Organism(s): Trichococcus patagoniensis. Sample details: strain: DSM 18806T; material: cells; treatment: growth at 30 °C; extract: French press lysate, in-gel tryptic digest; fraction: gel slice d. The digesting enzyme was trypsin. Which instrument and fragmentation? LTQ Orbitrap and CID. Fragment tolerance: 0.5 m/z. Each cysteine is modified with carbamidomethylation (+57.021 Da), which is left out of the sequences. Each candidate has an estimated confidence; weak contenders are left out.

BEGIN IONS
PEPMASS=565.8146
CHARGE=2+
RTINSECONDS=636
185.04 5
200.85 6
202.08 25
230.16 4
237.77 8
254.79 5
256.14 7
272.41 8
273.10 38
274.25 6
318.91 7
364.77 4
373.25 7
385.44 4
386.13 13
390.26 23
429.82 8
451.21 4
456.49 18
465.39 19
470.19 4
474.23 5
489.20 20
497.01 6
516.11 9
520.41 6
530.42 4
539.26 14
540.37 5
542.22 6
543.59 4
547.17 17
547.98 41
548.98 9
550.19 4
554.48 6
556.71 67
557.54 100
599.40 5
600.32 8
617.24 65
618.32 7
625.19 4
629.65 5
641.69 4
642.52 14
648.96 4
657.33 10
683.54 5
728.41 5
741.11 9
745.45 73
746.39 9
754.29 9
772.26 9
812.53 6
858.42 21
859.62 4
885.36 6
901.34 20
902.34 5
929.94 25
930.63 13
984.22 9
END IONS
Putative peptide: NSAIKQVASGR
Certainty: secure, 99%
Lower-ranked matches: none
Modifications: none | Elemental formula: C46H83N17O16 | Theoretical neutral mass: 1129.6204 Da | Precursor mass error: -5.1 ppm | Cleavages seen: 7 of 10 | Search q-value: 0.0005 | Protein: Glutamate synthase (NADH) large subunit (C8U37_10539, A0A2T5IMV9)
Interpreted peaks: 745.45 y(7); 556.71 prec-H2O++; 617.24 y(6); 273.10 b(3); 202.08 b(2); 390.26 y(4); 858.42 y(8); 489.20 y(5); 465.39 y(9)++; 456.49 y(9)-H2O++; 642.52 b(6); 386.13 b(4); 746.39 y(7) 13C; 600.32 y(6)-NH3; 429.82 y(8)++; 618.32 y(6) 13C; 256.14 b(3)-NH3; 812.53 b(8); 599.40 y(6)-H2O; 185.04 b(2)-NH3; 728.41 y(7)-NH3; 625.19 b(6)-NH3